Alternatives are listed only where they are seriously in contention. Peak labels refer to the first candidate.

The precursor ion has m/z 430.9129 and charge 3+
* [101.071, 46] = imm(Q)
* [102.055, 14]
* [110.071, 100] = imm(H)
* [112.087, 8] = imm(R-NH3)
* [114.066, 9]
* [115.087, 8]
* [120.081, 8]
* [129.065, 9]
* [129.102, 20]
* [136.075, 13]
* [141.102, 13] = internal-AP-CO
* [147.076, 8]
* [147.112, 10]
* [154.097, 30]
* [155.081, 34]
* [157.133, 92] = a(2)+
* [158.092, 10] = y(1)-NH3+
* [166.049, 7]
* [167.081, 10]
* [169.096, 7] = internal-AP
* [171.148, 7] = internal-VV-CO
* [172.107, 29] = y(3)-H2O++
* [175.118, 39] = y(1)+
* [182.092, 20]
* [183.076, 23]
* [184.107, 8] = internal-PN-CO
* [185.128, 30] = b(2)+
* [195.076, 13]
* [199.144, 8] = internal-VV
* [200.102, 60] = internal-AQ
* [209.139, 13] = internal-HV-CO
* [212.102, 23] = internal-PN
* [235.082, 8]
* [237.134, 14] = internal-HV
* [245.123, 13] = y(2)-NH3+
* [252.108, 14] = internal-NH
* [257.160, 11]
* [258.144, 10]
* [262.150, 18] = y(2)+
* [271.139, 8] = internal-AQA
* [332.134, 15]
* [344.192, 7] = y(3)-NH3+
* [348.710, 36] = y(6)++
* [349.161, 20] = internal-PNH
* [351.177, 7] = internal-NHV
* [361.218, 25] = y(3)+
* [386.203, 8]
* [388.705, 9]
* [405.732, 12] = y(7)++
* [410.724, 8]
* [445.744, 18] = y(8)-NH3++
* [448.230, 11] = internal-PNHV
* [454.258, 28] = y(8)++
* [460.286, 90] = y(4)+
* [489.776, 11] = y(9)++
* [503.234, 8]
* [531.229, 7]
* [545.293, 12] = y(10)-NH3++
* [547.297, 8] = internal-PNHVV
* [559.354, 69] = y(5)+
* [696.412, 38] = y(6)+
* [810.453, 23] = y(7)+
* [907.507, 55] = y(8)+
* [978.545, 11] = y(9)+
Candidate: LAQAPNHVVVSR
Estimated probability: 0.99
Theoretical neutral mass: 1289.7204 Da
Error: -2.7 ppm
Intensity explained: 77%
Cleavages seen: 10 of 11
Peptide ends: one end was not made by the enzyme
Stretches of unproven order: L1-A2

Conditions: The sample under study is from Rattus norvegicus. Sample conditions: method: nanoLC-MS/MS, data-dependent acquisition, label-free. The digestion used trypsin.